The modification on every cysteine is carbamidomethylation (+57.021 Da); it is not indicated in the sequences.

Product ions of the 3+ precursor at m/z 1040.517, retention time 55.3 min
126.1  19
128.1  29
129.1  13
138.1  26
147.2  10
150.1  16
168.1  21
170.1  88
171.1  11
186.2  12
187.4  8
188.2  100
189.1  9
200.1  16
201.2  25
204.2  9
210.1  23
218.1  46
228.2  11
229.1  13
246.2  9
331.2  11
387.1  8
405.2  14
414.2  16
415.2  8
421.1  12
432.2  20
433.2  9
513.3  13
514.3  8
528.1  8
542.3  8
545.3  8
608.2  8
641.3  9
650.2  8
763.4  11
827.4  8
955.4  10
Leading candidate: DIANVKGEQVVNIGSQDM[Oxidation]NDNVW[Dioxidation]LTLAK (prob. 40%)
Annotated peaks:
218.1: y2
201.2: a2 or y2-NH3
432.2: y4
200.1: y2-H2O
414.2: b4
229.1: b2
513.3: b5
331.2: y3
763.4: y6
147.2: y1
955.4: b9
641.3: b6
827.4: b8
528.1: b10++
545.3: y5

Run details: Sample from Escherichia coli. Experimental condition: material: cell pellet; medium: Mueller-Hinton II broth; time: overnight culture. Proteins were subjected to digestion with trypsin. Recorded with HCD fragmentation (instrument: Orbitrap Fusion Lumos). Fragment tolerance: 0.5 m/z.